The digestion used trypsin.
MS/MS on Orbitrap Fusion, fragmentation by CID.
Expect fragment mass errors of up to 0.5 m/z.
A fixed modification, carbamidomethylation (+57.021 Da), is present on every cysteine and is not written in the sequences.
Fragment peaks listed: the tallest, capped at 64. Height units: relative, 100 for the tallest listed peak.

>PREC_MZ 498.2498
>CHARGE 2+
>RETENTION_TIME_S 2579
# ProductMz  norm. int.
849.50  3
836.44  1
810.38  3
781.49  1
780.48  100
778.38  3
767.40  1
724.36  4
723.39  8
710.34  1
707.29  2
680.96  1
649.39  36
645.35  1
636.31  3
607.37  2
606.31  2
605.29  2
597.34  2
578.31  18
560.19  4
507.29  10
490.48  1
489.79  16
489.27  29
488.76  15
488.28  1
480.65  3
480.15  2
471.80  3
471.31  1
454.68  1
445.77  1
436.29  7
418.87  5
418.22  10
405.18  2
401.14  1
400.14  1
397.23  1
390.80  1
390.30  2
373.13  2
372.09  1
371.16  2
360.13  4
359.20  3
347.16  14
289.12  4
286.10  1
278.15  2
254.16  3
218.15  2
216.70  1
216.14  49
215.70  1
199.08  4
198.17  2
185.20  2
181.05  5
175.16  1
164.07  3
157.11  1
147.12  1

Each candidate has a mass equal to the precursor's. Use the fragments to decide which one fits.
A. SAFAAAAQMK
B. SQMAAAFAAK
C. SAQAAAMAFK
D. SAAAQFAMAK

Candidate B: SQMAAAFAAK. Tally of matched b and y ions: 5 for A, 19 for B, 4 for C and 6 for D.

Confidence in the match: 99%
Assignments: 289.12 is y3; 436.29 is y4; 507.29 is y5; 254.16 is y5++; 578.31 is y6; 649.39 is y7; 780.48 is y8; 216.14 is b2; 347.16 is b3; 418.22 is b4; 560.19 is b6; 707.29 is b7; 778.38 is b8; 849.50 is b9; 198.17 is b2-H2O; 199.08 is b2-NH3; 488.76 is p-H2O++; 781.49 is y8 M+1